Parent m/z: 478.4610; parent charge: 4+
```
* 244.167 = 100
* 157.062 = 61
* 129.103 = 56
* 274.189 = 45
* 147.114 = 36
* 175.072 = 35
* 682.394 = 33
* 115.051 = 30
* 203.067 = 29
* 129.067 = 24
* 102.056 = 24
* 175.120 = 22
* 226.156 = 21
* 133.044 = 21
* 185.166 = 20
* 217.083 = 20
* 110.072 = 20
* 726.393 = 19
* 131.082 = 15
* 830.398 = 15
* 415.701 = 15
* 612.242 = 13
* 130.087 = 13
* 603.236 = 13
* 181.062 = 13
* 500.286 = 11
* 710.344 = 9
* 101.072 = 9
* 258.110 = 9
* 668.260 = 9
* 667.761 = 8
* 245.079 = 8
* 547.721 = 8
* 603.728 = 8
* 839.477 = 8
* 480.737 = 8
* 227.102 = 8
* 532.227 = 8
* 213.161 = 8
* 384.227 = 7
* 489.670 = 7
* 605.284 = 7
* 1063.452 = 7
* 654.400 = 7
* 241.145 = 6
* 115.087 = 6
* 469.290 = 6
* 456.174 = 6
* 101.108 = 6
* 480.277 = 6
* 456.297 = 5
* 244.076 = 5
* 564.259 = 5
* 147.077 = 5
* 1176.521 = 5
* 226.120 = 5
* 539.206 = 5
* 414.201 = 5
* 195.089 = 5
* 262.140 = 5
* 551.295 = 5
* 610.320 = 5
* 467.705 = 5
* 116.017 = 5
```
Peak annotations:
147.114  y1
244.167  y2
551.295  y10(2+)
710.344  y13(2+)
203.067  b2
129.103  y1-H2O
130.087  y1-NH3
226.156  y2-H2O
175.072  a2
414.201  int(GVQE)
101.072  imm. Q
101.108  imm. K
102.056  imm. E
110.072  imm. H
133.044  imm. C(cam)
Likeliest peptide: SDEC(+57.02)GTC(+57.02)HGHGVQEIPK
Confidence: high, 90%
Formula: C76H119N25O29S2 | Theoretical neutral mass: 1909.8047 Da | Share of listed intensity explained: 40% | Bonds covered: 5 of 16 | From protein: DnaJ homolog 1, mitochondrial (MDJ1, A0A1D8PNQ8) | Position in protein: 264-280 | Precursor neutral mass: 1909.815 Da | Residues the ladder does not order: S1-D2, E3-C4, G5-C7, H8-I15

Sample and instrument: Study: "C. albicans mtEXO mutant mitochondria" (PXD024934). The biological material was derived from Candida albicans. The protease used was trypsin. Fragmentation by HCD; spectra measured on LTQ Orbitrap Elite.